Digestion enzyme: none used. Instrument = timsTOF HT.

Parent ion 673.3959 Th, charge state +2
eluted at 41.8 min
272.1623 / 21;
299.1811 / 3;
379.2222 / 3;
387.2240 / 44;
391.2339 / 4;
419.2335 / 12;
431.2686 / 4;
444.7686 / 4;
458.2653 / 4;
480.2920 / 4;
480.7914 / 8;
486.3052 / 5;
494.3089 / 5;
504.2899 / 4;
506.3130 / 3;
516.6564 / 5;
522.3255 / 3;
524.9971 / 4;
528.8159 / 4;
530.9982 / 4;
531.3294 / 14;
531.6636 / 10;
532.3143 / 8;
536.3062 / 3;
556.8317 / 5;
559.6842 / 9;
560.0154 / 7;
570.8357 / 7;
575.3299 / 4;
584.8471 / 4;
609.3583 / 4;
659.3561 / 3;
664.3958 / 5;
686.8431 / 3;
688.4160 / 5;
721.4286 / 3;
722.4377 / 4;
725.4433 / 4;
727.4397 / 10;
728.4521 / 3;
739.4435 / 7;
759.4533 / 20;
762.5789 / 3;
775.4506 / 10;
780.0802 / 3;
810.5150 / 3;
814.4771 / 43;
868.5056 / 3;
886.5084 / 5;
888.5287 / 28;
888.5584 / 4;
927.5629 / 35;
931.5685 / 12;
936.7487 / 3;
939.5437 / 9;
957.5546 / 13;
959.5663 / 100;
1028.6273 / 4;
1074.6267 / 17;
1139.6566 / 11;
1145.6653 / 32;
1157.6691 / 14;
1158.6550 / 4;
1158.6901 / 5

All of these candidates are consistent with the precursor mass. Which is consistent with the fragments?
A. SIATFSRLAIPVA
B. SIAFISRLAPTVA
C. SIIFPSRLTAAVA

Candidate B: SIAFISRLAPTVA. b and y ions matched to peaks: 4 for A, 17 for B and 2 for C.

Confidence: 99%
Explained peaks: b3 = 272.1623 | b7-H2O^2 = 379.2222 | y4 = 387.2240 | a4 = 391.2339 | b4 = 419.2335 | b8^2 = 444.7686 | y5 = 458.2653 | b9^2 = 480.2920 | internal FISR = 504.2899 | b10^2 = 528.8159 | b5 = 532.3143 | prec-H2O^2 = 664.3958 | y7 = 727.4397 | b7 = 775.4506 | y8 = 814.4771 | b8 = 888.5287 | y9 = 927.5629 | a9 = 931.5685 | b9 = 959.5663 | y10 = 1074.6267 | b11-H2O = 1139.6566 | y11 = 1145.6653 | b11 = 1157.6691